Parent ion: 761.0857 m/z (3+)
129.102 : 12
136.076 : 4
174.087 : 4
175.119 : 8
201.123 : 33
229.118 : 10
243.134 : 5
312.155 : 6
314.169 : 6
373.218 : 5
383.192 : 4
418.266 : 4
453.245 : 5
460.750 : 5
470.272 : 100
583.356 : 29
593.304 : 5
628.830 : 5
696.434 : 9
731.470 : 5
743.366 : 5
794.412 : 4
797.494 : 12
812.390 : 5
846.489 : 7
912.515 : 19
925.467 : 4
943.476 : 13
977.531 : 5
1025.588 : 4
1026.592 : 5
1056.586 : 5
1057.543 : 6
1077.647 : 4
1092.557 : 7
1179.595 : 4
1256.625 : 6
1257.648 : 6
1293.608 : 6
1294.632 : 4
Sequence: KEGNASGVSLLEALDTILPPTR
Confidence: confident
Also possible: none
Calculated monoisotopic mass: 2280.2325 Da | Mass error: +1.2 ppm | Bonds covered: 12 of 21 | Protein: Elongation factor 1-alpha 2 (EEF1A2, Q05639) | Position in protein: 219-240 | Residues whose order the peaks leave open: K1-V8, S9-L10, P20-T21
Labelled peaks:
470.272	y_4
201.123	int SL
583.356	y_5
912.515	y_8
943.476	b_10
797.494	y_7
229.118	int LD
696.434	y_6
175.119	y_1
314.169	int LEA
1256.625	b_13
243.134	int LE
373.218	y_3
743.366	b_8
593.304	b_12++
1056.586	b_11
628.830	b_13++
812.390	b_9-H2O
453.245	y_4-NH3
1026.592	y_9 iso1
1025.588	y_9
925.467	b_10-H2O

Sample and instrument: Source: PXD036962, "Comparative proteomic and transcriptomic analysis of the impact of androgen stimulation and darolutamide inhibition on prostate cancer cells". Sample: Homo sapiens. Sample details: strain: VCaP; material: prostate cancer cell line. The digestion used trypsin. Instrument and fragmentation method: Q Exactive Plus, HCD.